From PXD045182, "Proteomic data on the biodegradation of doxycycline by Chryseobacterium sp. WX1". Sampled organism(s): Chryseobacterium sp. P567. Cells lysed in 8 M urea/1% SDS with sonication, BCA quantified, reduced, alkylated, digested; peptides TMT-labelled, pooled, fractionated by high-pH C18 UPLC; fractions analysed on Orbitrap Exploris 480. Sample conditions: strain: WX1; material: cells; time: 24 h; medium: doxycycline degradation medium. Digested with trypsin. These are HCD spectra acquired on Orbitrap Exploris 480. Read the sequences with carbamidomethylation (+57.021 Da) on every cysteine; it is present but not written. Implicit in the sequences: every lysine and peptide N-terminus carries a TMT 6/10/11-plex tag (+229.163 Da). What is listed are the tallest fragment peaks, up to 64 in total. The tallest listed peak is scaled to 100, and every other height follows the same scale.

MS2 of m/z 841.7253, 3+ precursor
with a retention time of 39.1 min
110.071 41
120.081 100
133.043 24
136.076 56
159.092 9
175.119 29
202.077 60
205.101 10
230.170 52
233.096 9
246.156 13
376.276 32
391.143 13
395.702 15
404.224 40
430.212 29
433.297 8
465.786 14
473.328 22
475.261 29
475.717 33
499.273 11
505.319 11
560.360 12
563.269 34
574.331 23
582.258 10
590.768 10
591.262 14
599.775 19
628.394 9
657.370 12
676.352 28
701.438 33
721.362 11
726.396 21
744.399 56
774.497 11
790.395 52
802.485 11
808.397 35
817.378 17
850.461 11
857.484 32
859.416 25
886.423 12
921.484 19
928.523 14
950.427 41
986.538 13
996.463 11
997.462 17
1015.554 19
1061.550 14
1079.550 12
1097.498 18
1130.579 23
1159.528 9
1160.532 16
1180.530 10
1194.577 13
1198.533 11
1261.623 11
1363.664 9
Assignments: 175.119 y1 +R; 246.156 y2 +A; 404.224 y4 +GT; 475.261 y5 +A; 574.331 y6 +V; 721.362 y7 +M[Oxidation]; 808.397 y8 +S; 921.484 y9 +L; 1079.550 y11 +SA; 1194.577 y12 +D; 563.269 b3 +M[Oxidation]AD; 676.352 b4 +L; 790.395 b5 +N; 950.427 b6 +C; 1097.498 b7 +F; 1198.533 b8 +T; 657.370 y7-CH4SO; 744.399 y8-CH4SO; 857.484 y9-CH4SO; 928.523 y10-CH4SO; 1015.554 y11-CH4SO; 1130.579 y12-CH4SO; 1261.623 y13-CH4SO; 499.273 b3-CH4SO; 726.396 b5-CH4SO; 886.423 b6-CH4SO; 1180.530 b8-H2O; 120.081 immonium F; 133.043 immonium C(cam); 230.170 cleaved tag
Match: M[Oxidation]ADLNCFTMDSALSM[Oxidation]VAGTAR (firm)
Modified residues: oxidation on M1 and oxidation on M15; Intensity explained: 56%; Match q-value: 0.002; Source protein: Large ribosomal subunit protein uL11 (rplK, A0A411DI42); Location: 113-133; Stretches of unproven order: M1-D3, S11-A12, G18-T19